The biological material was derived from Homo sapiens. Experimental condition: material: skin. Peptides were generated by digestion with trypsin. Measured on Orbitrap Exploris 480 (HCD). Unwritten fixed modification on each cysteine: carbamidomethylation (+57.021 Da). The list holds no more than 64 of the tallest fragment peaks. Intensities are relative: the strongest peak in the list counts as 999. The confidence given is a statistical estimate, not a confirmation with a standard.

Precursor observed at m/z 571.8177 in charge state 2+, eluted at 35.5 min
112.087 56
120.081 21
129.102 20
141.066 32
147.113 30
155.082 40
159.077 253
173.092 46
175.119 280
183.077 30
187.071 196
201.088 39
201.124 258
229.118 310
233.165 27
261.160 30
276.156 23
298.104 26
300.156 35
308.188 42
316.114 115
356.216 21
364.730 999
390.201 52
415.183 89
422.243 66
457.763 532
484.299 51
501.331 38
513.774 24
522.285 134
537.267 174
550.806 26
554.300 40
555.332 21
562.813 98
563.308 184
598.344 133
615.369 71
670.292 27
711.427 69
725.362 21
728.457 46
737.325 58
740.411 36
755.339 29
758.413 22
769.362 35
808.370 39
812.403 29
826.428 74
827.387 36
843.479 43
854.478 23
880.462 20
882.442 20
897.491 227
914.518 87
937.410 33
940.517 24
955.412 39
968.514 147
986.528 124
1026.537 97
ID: VEADINGLRR
Reliability: 80%
Also possible: VEADLNGLRR [20%]
Mass alone cannot separate the I and L versions.
Matched peaks, assuming the first:
112.087 56 imm R-NH3
120.081 21 ?
129.102 20 ?
141.066 32 ?
147.113 30 ?
155.082 40 ?
159.077 253 int(AD-CO)
173.092 46 int(EA-CO)
175.119 280 y1
183.077 30 int(EA-H2O)
187.071 196 int(AD)
201.088 39 int(EA)
201.124 258 a2
229.118 310 b2
233.165 27 ?
261.160 30 ?
276.156 23 ?
298.104 26 int(EAD-H2O)
300.156 35 b3
308.188 42 y5++
316.114 115 int(EAD)
356.216 21 y6-NH3++
364.730 999 y6++
390.201 52 ?
415.183 89 b4
422.243 66 y7++
457.763 532 y8++
484.299 51 y4-NH3
501.331 38 y4
513.774 24 y9-NH3++
522.285 134 y9++
537.267 174 ?
550.806 26 ?
554.300 40 ?
555.332 21 ?
562.813 98 precursor-H2O++
563.308 184 precursor-NH3++
598.344 133 y5-NH3
615.369 71 y5
670.292 27 ?
711.427 69 y6-NH3
725.362 21 ?
728.457 46 y6
737.325 58 ?
740.411 36 ?
755.339 29 ?
758.413 22 ?
769.362 35 ?
808.370 39 ?
812.403 29 ?
826.428 74 ?
827.387 36 ?
843.479 43 y7
854.478 23 ?
880.462 20 ?
882.442 20 ?
897.491 227 y8-NH3
914.518 87 y8
937.410 33 ?
940.517 24 a9
955.412 39 ?
968.514 147 b9
986.528 124 ?
1026.537 97 y9-NH3